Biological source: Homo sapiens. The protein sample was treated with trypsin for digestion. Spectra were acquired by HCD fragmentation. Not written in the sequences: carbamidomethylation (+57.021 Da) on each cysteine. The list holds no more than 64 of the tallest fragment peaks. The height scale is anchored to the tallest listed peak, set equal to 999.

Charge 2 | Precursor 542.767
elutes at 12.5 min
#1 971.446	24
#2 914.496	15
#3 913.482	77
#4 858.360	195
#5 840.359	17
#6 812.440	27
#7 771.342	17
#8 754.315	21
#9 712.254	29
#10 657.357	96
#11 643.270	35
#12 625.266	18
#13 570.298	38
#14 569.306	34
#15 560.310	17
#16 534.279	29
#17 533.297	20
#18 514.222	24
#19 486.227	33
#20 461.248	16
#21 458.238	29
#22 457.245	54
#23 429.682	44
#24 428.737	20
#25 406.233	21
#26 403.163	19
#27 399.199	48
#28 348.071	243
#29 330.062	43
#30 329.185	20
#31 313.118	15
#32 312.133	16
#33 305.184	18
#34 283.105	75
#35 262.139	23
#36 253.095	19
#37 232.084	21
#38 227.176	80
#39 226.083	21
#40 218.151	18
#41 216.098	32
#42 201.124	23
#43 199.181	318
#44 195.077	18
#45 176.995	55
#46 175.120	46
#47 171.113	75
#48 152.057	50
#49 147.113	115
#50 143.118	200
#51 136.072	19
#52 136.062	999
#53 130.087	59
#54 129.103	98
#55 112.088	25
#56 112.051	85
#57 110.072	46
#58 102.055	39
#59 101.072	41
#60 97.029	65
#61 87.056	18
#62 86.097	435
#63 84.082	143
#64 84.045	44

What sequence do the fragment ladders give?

The precursor appears at m/z 542.767 with charge 2+; its neutral mass is 1083.519 Da.

y series, read from the C-terminus, starting from water plus a proton (19.018):
y1 147.113: +128.095 = K
y2 262.139: +115.026 = D
y3 399.199: +137.060 = H
y4 514.222: +115.023 = D
y5 643.270: +129.048 = E
y7 858.360: +215.090 = a gap (could be N + T, or Q + S, in either order)
y8 971.446: +113.086 = L/I
Gap from the last y ion to MH+: 113.08 = L/I

Partial sequence: LL<215.090>EDHDK. L stands for leucine or isoleucine, which have the same mass.

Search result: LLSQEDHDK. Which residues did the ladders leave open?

215.090 = SQ (calculated 215.091)
Whole peptide: calculated 1083.520 Da, measured 1083.519.

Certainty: high
Labelled peaks: {"84.045": "imm(E-H2O)", "84.082": "imm(K-NH3)", "86.097": "imm(L/I)", "101.072": "imm(Q)", "102.055": "imm(E)", "110.072": "imm(H)", "129.103": "y1-H2O", "130.087": "y1-NH3", "147.113": "y1", "199.181": "a2", "227.176": "b2", "262.139": "y2", "329.185": "LSQ internal", "399.199": "y3", "429.682": "y7^2", "486.227": "y8^2", "514.222": "y4", "625.266": "y5-H2O", "643.270": "y5", "840.359": "y7-H2O", "858.360": "y7", "971.446": "y8"}